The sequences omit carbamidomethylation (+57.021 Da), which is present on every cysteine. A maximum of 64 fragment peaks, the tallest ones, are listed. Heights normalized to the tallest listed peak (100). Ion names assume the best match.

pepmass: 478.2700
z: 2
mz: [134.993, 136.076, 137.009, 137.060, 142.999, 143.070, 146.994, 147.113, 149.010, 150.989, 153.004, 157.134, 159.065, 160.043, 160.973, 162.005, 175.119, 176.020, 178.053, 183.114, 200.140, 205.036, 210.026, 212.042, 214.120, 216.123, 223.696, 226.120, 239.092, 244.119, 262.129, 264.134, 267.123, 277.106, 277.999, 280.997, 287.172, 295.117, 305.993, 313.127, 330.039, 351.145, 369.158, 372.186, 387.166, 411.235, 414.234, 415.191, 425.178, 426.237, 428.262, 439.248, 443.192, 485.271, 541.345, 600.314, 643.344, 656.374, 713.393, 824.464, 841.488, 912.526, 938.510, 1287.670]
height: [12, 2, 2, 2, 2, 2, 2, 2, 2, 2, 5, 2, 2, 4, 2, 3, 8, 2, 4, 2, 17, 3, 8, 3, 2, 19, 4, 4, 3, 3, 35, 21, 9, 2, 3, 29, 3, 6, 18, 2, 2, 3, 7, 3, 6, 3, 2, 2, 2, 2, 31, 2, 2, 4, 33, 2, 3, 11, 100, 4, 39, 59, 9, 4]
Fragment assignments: 175.119 = y1, 428.262 = y4, 541.345 = y5, 656.374 = y6, 713.393 = y7, 841.488 = y8, 415.191 = b4, 411.235 = y4-NH3, 824.464 = y8-NH3, 226.120 = b2-NH3, 414.234 = internal-KGDI
Best match: [+43.0058]-AKGDIPGVR
Posterior probability: 80%
Next best: none of these, probability 20%
Observed mass: 954.525 Da

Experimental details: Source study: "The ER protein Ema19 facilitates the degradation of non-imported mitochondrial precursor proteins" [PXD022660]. Species listed for the study: Chlamydomonas reinhardtii and Saccharomyces cerevisiae. Experimental condition: material: cell lysate; medium: full medium with 2% glucose; extract: GFP-Trap co-immunoprecipitation, on-bead tryptic digest. Protein digestion was performed with trypsin. Acquisition was done on Q Exactive HF. Fragments with a clear isotope pattern were recalculated as singly charged ions.